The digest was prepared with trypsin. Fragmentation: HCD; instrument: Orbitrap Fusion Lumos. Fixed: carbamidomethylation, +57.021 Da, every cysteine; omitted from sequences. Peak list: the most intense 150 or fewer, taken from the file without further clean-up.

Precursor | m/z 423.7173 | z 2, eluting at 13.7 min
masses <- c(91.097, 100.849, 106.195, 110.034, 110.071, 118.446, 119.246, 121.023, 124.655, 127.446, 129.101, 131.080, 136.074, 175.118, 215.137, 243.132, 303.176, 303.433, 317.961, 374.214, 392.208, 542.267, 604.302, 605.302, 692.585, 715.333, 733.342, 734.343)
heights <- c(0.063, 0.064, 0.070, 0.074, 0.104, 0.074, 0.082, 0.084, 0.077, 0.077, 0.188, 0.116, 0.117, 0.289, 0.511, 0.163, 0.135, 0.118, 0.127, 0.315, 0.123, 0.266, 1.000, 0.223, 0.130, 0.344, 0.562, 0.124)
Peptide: IETEAQR
Confidence: good, 95%
Elemental formula: C34H59N11O14
Theoretical neutral mass: 845.4243 Da
Precursor error: -5.0 ppm
Intensity explained: 65%
Bond coverage: 5 of 6
Precursor neutral mass: 845.420 Da
Residues whose order the peaks leave open: T3-E4
Assignments: 175.118: y1, 215.137: a2, 243.132: b2, 303.176: y2, 374.214: y3, 604.302: y5, 605.302: y5 M+1, 715.333: y6-H2O, 733.342: y6, 734.343: y6 M+1